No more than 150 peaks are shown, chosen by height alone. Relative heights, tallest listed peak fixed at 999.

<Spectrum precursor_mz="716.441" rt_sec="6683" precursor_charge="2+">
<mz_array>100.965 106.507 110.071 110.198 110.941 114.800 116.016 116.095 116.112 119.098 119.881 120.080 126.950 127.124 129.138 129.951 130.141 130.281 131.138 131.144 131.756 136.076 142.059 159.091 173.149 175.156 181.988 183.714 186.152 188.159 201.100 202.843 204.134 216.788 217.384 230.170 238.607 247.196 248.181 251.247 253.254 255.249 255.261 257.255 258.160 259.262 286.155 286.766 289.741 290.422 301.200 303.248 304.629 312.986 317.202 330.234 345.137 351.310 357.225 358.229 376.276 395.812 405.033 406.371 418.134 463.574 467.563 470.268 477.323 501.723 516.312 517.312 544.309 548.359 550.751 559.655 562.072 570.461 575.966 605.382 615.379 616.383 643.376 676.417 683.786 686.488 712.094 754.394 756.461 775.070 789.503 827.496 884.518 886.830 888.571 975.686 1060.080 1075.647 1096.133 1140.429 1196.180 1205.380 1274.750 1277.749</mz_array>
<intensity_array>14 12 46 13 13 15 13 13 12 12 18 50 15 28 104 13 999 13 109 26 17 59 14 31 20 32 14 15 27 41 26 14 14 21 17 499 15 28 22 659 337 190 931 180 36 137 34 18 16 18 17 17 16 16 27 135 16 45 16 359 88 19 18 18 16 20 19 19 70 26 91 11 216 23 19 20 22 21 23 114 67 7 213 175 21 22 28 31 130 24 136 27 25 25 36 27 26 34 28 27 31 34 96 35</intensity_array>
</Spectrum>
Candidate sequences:
  (tmt)-QWVIAGATK(tmt): high, 99%
Modified residues: a TMT 6/10/11-plex tag on the N-terminus and a TMT 6/10/11-plex tag on K9
Chemical formula: C61[13C]8H112N14[15N]2O16
Monoisotopic mass: 1430.8651 Da
Bonds covered: 8 of 8
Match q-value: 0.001
Protein: Integrin alpha 8 (MGAL_10B061262, A0A8B6HS10)
Organism: Mytilus galloprovincialis
Matched peaks: 130.141: tag reporter; 230.170: cleaved tag; 358.229: b1; 544.309: b2; 643.376: b3; 676.417: y5; 789.503: y6; 330.234: a1; 756.461: b4; 605.382: y4; 131.138: tag reporter; 129.138: tag reporter; 516.312: a2; 376.276: y1; 477.323: y2; 615.379: a3; 888.571: y7; 159.091: immonium W; 127.124: tag reporter; 827.496: b5; 131.144: tag reporter; 884.518: b6; 548.359: y3; 517.312: a2 isotope; 616.383: a3 isotope

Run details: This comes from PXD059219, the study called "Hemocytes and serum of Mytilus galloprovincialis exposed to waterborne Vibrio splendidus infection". Organism of origin: Mytilus galloprovincialis. The digesting enzyme was trypsin. Run on LTQ Orbitrap Elite.